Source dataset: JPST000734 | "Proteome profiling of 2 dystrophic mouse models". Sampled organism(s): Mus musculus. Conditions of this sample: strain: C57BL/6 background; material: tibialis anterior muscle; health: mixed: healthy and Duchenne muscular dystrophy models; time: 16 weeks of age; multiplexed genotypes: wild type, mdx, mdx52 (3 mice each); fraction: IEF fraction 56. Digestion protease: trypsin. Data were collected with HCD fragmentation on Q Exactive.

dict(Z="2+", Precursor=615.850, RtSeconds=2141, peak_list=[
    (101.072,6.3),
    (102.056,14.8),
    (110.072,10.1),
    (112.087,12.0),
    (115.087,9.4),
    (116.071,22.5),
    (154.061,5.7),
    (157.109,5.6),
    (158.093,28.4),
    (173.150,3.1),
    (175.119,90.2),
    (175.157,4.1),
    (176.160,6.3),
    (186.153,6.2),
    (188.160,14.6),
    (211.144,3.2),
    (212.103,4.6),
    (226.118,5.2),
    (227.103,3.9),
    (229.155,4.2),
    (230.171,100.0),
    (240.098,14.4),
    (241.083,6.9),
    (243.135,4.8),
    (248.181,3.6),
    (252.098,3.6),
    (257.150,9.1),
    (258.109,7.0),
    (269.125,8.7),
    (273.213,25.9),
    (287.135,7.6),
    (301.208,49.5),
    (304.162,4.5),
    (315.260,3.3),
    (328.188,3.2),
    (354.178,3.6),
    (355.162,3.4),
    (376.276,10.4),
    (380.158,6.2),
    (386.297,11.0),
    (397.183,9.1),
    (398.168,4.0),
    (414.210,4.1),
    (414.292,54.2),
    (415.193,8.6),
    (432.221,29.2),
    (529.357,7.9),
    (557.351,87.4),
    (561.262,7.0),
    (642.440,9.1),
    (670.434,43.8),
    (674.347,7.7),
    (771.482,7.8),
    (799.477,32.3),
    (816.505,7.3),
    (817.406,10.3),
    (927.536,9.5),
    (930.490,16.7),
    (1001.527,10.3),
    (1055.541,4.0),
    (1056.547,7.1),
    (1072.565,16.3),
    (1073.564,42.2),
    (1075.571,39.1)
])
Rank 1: (+229.16)-ALE(+14.02)LEQER (probable)
PTMs: a TMT 6/10/11-plex tag on the N-terminus and methylation on E3; Formula: C50[13C]4H92N13[15N]O18; Calculated monoisotopic mass: 1229.6819 Da; Bonds covered: 7 of 7; Observed mass: 1229.685 Da; Residues whose order the peaks leave open: none
Fragment annotation:
101.072 → Q immonium
102.056 → E immonium
112.087 → R-17 immonium
157.109 → y1-18
158.093 → y1-17
175.119 → y1
229.155 → int(LE(+14.02)-28)
230.171 → intact tag
240.098 → int(EQ-18)
243.135 → int(LE)
257.150 → int(LE(+14.02))
258.109 → int(EQ)
273.213 → a1
287.135 → y2-17
301.208 → b1
304.162 → y2
386.297 → a2
414.210 → y3-18
414.292 → b2
415.193 → y3-17
432.221 → y3
529.357 → a3
557.351 → b3
561.262 → y4
642.440 → a4
670.434 → b4
674.347 → y5
771.482 → a5
799.477 → b5
817.406 → y6
927.536 → b6
930.490 → y7